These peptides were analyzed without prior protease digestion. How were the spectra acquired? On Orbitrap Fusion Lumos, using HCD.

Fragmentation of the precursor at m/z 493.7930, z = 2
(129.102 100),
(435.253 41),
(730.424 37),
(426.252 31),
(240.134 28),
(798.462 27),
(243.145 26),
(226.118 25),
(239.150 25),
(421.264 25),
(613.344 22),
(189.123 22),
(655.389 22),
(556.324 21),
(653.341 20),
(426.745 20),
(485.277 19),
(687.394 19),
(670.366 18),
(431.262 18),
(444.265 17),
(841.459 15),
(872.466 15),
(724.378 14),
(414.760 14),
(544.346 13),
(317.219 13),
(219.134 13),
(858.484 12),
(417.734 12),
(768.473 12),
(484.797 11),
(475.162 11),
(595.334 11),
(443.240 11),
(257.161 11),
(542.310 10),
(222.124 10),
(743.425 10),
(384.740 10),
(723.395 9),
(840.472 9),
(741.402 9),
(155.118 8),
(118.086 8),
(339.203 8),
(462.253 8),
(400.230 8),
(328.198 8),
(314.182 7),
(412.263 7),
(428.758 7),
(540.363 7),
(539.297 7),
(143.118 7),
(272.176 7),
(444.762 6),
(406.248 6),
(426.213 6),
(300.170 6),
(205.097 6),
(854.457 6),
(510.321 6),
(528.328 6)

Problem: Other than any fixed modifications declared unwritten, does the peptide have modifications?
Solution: No, there is none to report.

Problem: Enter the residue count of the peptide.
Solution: It contains 8 residues.

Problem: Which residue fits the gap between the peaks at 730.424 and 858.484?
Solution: The separation is 128.060, consistent with glutamine (Q) at residue mass 128.059.

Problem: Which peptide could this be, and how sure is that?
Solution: KQWINKAV
Estimated confidence: 99%
Other candidates: none found

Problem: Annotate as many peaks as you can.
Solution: y1+ 118.086, y2+ 189.123, b2-H2O+ 239.150, b2-NH3+ 240.134, int(NK) 243.145, b2+ 257.161, int(WI-CO) 272.176, int(WI) 300.170, int(NKA) 314.182, y3+ 317.219, b3-NH3+ 426.213, b7-H2O++ 426.252, y4+ 431.262, b7++ 435.253, b3+ 443.240, p-NH3++ 485.277, a4+ 528.328, b4-NH3+ 539.297, int(WINK) 542.310, y5+ 544.346, b4+ 556.324, b5-NH3+ 653.341, b5+ 670.366, y6+ 730.424, b6+ 798.462, y7-NH3+ 841.459, y7+ 858.484

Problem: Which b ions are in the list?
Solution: b2, b3, b4, b5, b6 and b7.

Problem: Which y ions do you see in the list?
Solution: y1, y2, y3, y4, y5, y6 and y7.

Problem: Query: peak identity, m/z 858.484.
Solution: The identity of the m/z 858.484 peak is y7+: the last 7 residues (QWINKAV), charge 1+.